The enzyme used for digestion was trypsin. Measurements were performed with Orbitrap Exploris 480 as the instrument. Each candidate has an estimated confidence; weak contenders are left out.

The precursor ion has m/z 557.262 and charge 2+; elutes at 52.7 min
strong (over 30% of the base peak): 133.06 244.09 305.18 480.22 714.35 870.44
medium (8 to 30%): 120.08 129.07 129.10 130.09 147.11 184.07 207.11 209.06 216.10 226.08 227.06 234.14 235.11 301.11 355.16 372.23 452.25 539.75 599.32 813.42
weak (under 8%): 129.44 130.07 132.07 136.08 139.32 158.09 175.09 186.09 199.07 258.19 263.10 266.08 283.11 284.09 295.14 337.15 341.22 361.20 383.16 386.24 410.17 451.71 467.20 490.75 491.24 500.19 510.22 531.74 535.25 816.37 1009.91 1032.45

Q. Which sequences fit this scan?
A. DQGVDFFASK (very high, 99%)

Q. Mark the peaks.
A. y1 = 147.11 | y2 = 234.14 | y3 = 305.18 | y4 = 452.25 | y5 = 599.32 | y6 = 714.35 | y7 = 813.42 | y8 = 870.44 | b2 = 244.09 | b3 = 301.11 | y1-H2O = 129.10 | y1-NH3 = 130.09 | y9-H2O 2+ = 490.75 | y9-NH3 2+ = 491.24 | b2-H2O = 226.08 | b2-NH3 = 227.06 | b3-H2O = 283.11 | b3-NH3 = 284.09 | b4-NH3 = 383.16 | a2 = 216.10 | QG-CO internal = 158.09 | QG internal = 186.09 | DF-CO internal = 235.11 | DF internal = 263.10 | DFF internal = 410.17 | Imm-F = 120.08

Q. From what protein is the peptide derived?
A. Malate dehydrogenase (AO090005000438, Q2USG3, Aspergillus oryzae), residues 284 to 293.

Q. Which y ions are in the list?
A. y1, y2, y3, y4, y5, y6, y7 and y8.

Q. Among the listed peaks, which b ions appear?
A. b2 and b3.